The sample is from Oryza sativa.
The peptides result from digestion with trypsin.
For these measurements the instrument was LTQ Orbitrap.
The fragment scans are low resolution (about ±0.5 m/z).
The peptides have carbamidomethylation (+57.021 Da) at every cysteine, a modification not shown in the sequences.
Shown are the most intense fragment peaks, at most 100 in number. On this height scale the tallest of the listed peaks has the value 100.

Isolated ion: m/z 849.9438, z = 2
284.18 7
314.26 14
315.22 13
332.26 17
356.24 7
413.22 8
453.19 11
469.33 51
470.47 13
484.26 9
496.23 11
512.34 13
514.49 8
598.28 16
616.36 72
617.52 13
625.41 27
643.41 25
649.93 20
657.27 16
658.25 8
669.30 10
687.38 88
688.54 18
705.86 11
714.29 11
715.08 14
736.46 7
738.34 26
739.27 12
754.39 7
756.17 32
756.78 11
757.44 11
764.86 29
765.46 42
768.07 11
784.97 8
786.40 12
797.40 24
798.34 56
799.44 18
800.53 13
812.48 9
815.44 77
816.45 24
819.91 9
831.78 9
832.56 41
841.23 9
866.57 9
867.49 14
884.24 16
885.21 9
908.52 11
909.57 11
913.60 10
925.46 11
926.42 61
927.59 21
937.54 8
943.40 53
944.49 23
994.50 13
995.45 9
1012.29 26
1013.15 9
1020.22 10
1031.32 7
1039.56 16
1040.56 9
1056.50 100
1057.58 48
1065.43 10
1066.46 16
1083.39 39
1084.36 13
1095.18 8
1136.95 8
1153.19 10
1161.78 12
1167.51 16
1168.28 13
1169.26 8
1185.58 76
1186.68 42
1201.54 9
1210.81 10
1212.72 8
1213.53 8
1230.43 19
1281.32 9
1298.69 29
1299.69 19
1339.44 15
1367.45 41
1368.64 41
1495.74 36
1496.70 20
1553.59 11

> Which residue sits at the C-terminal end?
Lysine, i.e. K.

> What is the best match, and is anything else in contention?
* VATELELQQAFHQGK (secure)

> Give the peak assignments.
314.26 is y3-H2O | 332.26 is y3 | 469.33 is y4 | 470.47 is y4 M+1 | 496.23 is b5-H2O | 514.49 is b5 | 598.28 is y5-H2O | 616.36 is y5 | 617.52 is y5 M+1 | 625.41 is b6-H2O | 643.41 is b6 | 649.93 is y11^2 | 669.30 is y6-H2O | 687.38 is y6 | 688.54 is y6 M+1 | 738.34 is b7-H2O | 739.27 is b7-H2O M+1 | 756.17 is b7 or y13-H2O^2 | 764.86 is y13^2 | 815.44 is y7 | 816.45 is y7 M+1 | 841.23 is precursor-H2O^2 | 866.57 is b8-H2O | 867.49 is b8-NH3 | 943.40 is y8 | 944.49 is y8 M+1 | 994.50 is b9-H2O | 1039.56 is y9-NH3 | 1040.56 is y9-NH3 M+1 | 1056.50 is y9 | 1057.58 is y9 M+1 | 1066.46 is b10-NH3 | 1083.39 is b10 | 1084.36 is b10 M+1 | 1185.58 is y10 | 1186.68 is y10 M+1 | 1212.72 is b11-H2O | 1230.43 is b11 | 1298.69 is y11 | 1299.69 is y11 M+1 | 1367.45 is b12 | 1368.64 is b12 M+1 | 1495.74 is b13 | 1496.70 is b13 M+1